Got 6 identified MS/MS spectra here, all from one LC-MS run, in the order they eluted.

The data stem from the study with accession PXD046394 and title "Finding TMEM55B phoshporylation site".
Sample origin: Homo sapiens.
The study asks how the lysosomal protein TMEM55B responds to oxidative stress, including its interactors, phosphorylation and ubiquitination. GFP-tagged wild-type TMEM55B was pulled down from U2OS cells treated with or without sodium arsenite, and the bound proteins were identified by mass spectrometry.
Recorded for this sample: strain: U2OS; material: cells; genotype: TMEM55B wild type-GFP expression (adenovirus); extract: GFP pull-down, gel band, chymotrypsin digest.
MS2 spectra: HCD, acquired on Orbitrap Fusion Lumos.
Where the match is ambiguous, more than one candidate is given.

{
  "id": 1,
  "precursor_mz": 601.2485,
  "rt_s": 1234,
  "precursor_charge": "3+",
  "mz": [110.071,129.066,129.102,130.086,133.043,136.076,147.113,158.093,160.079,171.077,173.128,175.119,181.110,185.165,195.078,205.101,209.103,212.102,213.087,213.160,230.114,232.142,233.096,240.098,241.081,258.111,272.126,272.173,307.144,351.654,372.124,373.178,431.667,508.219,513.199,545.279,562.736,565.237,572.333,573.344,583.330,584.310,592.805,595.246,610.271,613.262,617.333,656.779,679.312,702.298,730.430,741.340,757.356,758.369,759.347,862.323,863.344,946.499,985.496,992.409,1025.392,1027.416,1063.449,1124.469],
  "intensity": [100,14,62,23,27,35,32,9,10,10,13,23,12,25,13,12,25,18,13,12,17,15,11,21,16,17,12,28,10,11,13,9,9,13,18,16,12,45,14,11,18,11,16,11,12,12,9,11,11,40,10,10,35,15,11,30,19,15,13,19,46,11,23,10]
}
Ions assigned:
- y1, 147.113
- y2, 307.144
- y5, 508.219
- y6, 565.237
- y7, 702.298
- y7^2, 351.654
- y8, 862.323
- y8^2, 431.667
- y9, 1025.392
- y9^2, 513.199
- y10, 1124.469
- y10^2, 562.736
- y11^2, 613.262
- y12^2, 656.779
- b2, 258.111
- y1-H2O, 129.102
- y1-NH3, 130.086
- b2-H2O, 240.098
- b2-NH3, 241.081
- b3-NH3, 372.124
- b7-H2O, 759.347
- a2, 230.114
- p-H2O^3, 595.246
- int MT-CO, 205.101
- int MT, 233.096
- immonium H, 110.071
- immonium C(cam), 133.043
- immonium Y, 136.076
Match: QEMTSTVYC(+57.02)HGGGSC(+57.02)K
P(correct): 99%

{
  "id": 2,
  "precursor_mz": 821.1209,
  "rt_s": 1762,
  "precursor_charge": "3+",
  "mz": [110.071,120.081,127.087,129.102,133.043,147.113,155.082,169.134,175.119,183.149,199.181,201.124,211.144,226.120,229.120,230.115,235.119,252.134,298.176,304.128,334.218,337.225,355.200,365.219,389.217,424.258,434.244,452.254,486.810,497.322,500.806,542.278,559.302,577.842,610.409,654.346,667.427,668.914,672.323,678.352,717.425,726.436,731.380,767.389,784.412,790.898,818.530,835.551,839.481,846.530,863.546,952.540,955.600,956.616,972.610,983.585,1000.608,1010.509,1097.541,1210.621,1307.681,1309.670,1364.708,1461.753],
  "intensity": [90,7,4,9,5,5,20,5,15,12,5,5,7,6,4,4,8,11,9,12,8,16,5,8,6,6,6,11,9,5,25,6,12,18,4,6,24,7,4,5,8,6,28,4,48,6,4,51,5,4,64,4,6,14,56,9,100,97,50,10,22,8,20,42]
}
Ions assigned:
- y1, 175.119
- y5, 559.302
- y7, 784.412
- y9, 1010.509
- y10, 1097.541
- y11, 1210.621
- y12, 1307.681
- y12^2, 654.346
- y13, 1364.708
- y14, 1461.753
- y14^2, 731.380
- b4, 497.322
- b5, 610.409
- b6, 667.427
- b6^2, 334.218
- b8, 863.546
- b9, 1000.608
- b9^2, 500.806
- b11^2, 577.842
- b14^2, 726.436
- b16^2, 839.481
- y5-NH3, 542.278
- y7-NH3, 767.389
- y15-H2O^2, 790.898
- b2-NH3^2, 127.087
- b8-NH3, 846.530
- b9-NH3, 983.585
- b14-H2O^2, 717.425
- a8, 835.551
- a9, 972.610
- int GP, 155.082
- int PL-CO, 183.149
- int LS, 201.124
- int PL, 211.144
- int PQ, 226.120
- int HP, 235.119
- int PGP, 252.134
- int PLS, 298.176
- int GPLS, 355.200
- int PGPL, 365.219
- int PGPLS, 452.254
- immonium H, 110.071
Match: RIINLGPVHPGPLSPEPQPMGVR
P(correct): 99%

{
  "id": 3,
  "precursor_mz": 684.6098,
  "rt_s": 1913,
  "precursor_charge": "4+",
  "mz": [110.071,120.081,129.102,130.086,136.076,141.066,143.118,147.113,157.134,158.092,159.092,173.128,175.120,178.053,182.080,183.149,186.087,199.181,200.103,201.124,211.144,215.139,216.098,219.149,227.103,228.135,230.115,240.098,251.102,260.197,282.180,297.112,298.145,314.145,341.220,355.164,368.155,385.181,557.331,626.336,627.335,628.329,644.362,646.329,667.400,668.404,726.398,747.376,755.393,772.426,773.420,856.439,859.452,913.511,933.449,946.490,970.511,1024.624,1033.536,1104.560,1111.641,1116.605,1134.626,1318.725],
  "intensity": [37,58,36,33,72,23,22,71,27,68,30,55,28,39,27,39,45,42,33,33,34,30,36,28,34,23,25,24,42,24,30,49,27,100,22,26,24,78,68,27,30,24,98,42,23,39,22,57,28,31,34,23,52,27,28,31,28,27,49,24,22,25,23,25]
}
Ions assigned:
- y1, 147.113
- y2, 260.197
- y5, 557.331
- y6, 644.362
- y7, 772.426
- y8, 859.452
- y9, 946.490
- y10, 1033.536
- y11, 1104.560
- b2, 186.087
- b3, 314.145
- b4, 385.181
- y1-H2O, 129.102
- y1-NH3, 130.086
- y6-NH3, 627.335
- y7-NH3, 755.393
- b4-NH3, 368.155
- a2, 158.092
- int APL, 282.180
- immonium H, 110.071
Match: NAQAPLALTESHLATLASSSQSPEAIK
P(correct): 90%

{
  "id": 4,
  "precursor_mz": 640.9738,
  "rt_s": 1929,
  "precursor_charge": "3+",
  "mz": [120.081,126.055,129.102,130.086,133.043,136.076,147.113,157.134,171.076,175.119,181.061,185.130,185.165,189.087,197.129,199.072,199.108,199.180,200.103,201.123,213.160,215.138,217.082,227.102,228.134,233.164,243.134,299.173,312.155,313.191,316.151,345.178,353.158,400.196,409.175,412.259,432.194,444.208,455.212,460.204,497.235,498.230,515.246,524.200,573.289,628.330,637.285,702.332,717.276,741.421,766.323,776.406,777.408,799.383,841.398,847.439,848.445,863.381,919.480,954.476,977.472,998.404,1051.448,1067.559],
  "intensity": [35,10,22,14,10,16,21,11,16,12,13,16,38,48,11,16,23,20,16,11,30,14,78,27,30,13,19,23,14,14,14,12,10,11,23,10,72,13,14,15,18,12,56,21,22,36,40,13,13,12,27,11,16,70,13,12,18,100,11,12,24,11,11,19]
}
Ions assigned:
- y1, 147.113
- y3, 409.175
- y4, 524.200
- y5, 637.285
- y6, 766.323
- y7, 863.381
- y7^2, 432.194
- b2, 217.082
- b3, 316.151
- b4, 444.208
- b5, 515.246
- b6, 628.330
- b7, 741.421
- y1-H2O, 129.102
- y1-NH3, 130.086
- y3-CH4SO, 345.178
- y4-CH4SO, 460.204
- y5-CH4SO, 573.289
- y6-CH4SO, 702.332
- y7-CH4SO, 799.383
- y7-CH4SO^2, 400.196
- b2-H2O, 199.072
- b5-H2O, 497.235
- a2, 189.087
- int AI-CO, 157.134
- int AI, 185.130
- int TP, 199.108
- int QA, 200.103
- int IE-CO, 215.138
- int PE, 227.102
- int VQ, 228.134
- int IE, 243.134
- int VQA, 299.173
- int PELD, 455.212
- int PELDM(+15.99)D, 717.276
Match: SEVQAIIESTPELDM(+15.99)DK
P(correct): 99%

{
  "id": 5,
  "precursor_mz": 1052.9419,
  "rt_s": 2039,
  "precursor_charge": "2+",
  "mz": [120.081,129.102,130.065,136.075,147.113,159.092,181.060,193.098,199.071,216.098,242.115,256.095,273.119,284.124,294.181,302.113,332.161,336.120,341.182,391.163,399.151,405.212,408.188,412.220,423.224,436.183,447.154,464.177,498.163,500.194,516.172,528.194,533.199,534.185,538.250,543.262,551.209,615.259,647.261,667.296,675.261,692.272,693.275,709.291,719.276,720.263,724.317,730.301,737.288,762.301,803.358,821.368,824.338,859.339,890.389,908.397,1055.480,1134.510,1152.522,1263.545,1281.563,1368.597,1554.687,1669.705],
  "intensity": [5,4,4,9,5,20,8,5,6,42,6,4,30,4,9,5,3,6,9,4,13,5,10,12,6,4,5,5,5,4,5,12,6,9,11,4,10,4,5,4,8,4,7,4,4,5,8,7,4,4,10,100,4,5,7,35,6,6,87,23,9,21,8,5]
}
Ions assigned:
- y1, 147.113
- y2, 294.181
- y3, 423.224
- y4, 538.250
- y5, 667.296
- y6, 724.317
- y7, 821.368
- y8, 908.397
- y10, 1152.522
- y11, 1281.563
- y12, 1368.597
- y13, 1554.687
- y14, 1669.705
- b2, 216.098
- b3, 273.119
- b4, 436.183
- b5, 551.209
- b6, 737.288
- y1-H2O, 129.102
- y3-H2O, 405.212
- y7-H2O, 803.358
- y8-H2O, 890.389
- y10-H2O, 1134.510
- y11-H2O, 1263.545
- b2-NH3, 199.071
- b3-NH3, 256.095
- b5-H2O, 533.199
- b5-NH3, 534.185
- b6-H2O, 719.276
- b6-NH3, 720.263
- a4, 408.188
- a6, 709.291
- int SPG, 242.115
- int PGE, 284.124
- int DW, 302.113
- int PFS, 332.161
- int GYD, 336.120
- int PGED, 399.151
- int QGYD, 464.177
- int PGEDE, 528.194
- int PGEDEF, 675.261
- immonium F, 120.081
- immonium Y, 136.075
- immonium W, 159.092
Match: SQGYDWSEPFSPGEDEFK
P(correct): 99%

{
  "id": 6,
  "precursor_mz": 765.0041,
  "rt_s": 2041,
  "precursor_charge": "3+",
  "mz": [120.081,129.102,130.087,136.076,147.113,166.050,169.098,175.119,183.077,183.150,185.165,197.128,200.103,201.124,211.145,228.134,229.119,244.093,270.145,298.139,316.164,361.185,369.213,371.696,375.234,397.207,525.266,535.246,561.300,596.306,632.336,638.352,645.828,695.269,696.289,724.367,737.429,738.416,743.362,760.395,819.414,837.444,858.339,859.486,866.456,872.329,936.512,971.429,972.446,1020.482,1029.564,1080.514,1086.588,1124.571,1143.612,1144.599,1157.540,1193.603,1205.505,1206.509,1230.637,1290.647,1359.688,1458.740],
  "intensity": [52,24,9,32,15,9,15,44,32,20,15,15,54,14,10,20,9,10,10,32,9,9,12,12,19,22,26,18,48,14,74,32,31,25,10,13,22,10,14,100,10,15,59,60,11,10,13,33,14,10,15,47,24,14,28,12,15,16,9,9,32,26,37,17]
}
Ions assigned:
- y1, 175.119
- y5, 535.246
- y6, 695.269
- y7, 858.339
- y8, 971.429
- y10, 1157.540
- b8-H2O, 872.329
- b11-H2O, 1205.505
- immonium F, 120.081
- immonium Y, 136.076
- b11-H2O M+1, 1206.509
Match: EGTEEQDTFVSVIYC(+57.02)SGTDR
P(correct): 90%